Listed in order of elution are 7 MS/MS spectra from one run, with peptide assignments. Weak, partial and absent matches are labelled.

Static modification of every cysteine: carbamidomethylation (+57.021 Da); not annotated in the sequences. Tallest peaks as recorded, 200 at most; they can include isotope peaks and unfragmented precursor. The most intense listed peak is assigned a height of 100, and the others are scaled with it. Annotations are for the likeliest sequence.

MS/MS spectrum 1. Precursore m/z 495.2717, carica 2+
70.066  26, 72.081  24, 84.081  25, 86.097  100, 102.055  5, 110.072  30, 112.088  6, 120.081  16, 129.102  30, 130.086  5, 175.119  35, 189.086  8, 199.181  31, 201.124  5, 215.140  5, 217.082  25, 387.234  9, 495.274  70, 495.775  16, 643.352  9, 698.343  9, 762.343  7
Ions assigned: no assignments
Match: unknown

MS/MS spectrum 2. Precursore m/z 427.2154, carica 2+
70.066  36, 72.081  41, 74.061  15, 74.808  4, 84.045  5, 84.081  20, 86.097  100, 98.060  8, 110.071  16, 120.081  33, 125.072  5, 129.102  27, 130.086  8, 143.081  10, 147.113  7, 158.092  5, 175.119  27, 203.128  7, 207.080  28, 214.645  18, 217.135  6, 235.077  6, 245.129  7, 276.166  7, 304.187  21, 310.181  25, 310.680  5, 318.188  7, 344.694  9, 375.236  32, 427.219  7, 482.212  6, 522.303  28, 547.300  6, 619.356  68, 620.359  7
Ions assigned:
619.356 y5
72.081 imm V
70.066 imm P
120.081 imm F
375.236 y3
207.080 a2
522.303 y4
175.119 y1
310.181 y5++
74.061 imm T
344.694 y6-H2O++
427.219 parent++
276.166 y2
245.129 internal-PF
620.359 y5 M+1
235.077 b2
217.135 internal-PF-CO
310.680 y5++ M+1
158.092 y1-NH3
Match: M(+15.99)SPFVTR
Est. probability: 0.90
Protein's organism: Dreissena polymorpha

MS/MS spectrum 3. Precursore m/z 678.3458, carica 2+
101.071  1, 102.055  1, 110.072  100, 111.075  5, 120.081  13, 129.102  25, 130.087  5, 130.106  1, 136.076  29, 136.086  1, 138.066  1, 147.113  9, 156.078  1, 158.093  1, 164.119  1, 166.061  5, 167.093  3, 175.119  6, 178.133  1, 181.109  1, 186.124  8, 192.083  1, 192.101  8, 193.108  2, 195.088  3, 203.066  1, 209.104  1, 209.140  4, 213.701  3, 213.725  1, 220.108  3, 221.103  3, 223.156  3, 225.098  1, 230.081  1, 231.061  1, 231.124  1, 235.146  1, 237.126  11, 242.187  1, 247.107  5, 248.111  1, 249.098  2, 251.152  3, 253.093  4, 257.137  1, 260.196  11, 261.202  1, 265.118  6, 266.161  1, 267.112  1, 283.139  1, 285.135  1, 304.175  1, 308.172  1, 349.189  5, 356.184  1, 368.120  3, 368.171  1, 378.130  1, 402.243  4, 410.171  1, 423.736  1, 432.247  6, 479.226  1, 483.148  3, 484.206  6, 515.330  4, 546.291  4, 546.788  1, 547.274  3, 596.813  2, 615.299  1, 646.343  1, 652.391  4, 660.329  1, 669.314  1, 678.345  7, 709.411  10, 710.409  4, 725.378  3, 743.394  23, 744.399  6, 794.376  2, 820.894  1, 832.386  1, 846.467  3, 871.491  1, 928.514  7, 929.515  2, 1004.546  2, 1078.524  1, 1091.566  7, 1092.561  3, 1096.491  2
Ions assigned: no assignments
Match: not identified

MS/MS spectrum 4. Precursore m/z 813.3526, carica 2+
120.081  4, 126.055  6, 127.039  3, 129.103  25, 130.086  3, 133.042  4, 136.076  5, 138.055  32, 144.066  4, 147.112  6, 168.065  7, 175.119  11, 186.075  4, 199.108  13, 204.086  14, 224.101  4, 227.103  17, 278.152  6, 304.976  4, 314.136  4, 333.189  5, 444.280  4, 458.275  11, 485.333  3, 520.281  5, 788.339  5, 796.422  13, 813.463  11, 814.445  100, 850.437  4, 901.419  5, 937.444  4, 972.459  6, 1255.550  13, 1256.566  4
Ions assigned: no assignments
Match: no confident match

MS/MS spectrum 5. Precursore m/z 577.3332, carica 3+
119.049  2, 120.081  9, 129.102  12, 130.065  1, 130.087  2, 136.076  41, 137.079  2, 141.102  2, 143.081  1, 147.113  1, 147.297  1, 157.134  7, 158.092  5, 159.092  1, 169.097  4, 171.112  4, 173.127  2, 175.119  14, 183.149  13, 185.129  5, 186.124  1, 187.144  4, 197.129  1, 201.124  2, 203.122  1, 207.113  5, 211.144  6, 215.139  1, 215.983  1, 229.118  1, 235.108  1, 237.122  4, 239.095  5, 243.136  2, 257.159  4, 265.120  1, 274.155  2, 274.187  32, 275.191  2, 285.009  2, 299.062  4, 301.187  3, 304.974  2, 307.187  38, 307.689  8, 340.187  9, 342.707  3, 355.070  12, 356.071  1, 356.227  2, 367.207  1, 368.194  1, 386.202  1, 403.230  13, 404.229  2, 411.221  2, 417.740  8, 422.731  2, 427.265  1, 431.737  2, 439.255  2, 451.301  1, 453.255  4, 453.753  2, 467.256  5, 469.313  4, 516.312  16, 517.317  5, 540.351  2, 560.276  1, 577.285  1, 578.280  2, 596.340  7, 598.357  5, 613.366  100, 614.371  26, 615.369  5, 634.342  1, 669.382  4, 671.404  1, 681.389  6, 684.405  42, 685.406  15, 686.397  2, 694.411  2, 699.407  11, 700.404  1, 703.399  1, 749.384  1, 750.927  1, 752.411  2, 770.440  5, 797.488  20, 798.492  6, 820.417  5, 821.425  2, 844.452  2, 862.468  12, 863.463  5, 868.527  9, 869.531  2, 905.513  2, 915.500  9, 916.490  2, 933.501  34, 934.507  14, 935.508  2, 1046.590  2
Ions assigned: no assignments
Match: unknown

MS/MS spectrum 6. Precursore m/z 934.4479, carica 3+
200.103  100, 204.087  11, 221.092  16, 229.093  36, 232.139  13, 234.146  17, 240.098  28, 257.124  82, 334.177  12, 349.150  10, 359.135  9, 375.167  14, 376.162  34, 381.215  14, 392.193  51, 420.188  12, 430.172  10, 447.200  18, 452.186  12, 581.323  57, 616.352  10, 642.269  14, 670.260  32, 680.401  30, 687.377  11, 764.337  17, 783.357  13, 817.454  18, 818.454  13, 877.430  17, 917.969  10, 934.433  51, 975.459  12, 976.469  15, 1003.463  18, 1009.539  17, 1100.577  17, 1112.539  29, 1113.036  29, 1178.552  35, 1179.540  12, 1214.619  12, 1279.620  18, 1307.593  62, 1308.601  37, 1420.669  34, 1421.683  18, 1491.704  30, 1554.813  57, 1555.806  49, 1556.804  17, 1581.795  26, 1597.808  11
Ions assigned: no assignments
Match: unidentified

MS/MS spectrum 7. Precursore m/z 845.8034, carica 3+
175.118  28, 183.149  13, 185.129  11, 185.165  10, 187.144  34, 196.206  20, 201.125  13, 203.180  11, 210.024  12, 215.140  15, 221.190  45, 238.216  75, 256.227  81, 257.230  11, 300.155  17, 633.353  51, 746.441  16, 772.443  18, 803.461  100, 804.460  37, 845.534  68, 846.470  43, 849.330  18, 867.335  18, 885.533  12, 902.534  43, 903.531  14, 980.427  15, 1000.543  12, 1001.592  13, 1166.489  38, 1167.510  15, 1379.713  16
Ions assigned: no assignments
Match: not identified

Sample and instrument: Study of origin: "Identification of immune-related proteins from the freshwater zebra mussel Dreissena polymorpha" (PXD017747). The sample originates from Dreissena polymorpha. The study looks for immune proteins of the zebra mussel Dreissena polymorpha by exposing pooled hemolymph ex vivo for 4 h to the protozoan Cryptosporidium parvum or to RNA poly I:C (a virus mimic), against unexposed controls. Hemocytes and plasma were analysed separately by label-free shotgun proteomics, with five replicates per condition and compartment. The proteins were cleaved with trypsin. Mass spectrometer used: Q Exactive HF.